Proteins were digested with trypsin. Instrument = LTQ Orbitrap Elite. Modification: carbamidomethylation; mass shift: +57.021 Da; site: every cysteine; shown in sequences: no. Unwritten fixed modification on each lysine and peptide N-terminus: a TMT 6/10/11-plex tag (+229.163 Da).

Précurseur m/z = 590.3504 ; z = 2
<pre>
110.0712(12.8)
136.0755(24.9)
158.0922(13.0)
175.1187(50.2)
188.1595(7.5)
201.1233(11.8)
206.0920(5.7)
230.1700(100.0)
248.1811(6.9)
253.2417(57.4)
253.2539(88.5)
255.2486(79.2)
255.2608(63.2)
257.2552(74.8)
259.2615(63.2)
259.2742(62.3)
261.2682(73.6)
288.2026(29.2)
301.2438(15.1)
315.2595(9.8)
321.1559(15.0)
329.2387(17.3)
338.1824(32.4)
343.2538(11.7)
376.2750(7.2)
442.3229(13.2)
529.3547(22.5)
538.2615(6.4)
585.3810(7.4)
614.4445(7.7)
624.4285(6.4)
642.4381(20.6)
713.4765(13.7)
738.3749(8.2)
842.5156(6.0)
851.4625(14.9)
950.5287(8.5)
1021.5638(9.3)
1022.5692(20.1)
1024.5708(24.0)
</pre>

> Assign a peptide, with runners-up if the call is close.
{"VISLAEYR": 0.99}

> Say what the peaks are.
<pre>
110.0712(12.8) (n/a)
136.0755(24.9) (imm(Y))
158.0922(13.0) (y1-NH3)
175.1187(50.2) (y1)
188.1595(7.5) (n/a)
201.1233(11.8) (n/a)
206.0920(5.7) (n/a)
230.1700(100.0) (intact tag)
248.1811(6.9) (n/a)
253.2417(57.4) (n/a)
253.2539(88.5) (n/a)
255.2486(79.2) (n/a)
255.2608(63.2) (n/a)
257.2552(74.8) (n/a)
259.2615(63.2) (n/a)
259.2742(62.3) (n/a)
261.2682(73.6) (n/a)
288.2026(29.2) (n/a)
301.2438(15.1) (a1)
315.2595(9.8) (n/a)
321.1559(15.0) (y2-NH3)
329.2387(17.3) (b1)
338.1824(32.4) (y2)
343.2538(11.7) (n/a)
376.2750(7.2) (n/a)
442.3229(13.2) (b2)
529.3547(22.5) (b3)
538.2615(6.4) (y4)
585.3810(7.4) (n/a)
614.4445(7.7) (a4)
624.4285(6.4) (b4-H2O)
642.4381(20.6) (b4)
713.4765(13.7) (b5)
738.3749(8.2) (y6)
842.5156(6.0) (b6)
851.4625(14.9) (y7)
950.5287(8.5) (n/a)
1021.5638(9.3) (n/a)
1022.5692(20.1) (n/a)
1024.5708(24.0) (n/a)
</pre>

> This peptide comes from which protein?
Nucleolar protein 56 (AM593_02179, A0A3L5TU74), residues 211 to 218.

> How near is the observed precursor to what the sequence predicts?
The deviation from the calculated m/z of 590.3504 is 0.0 ppm.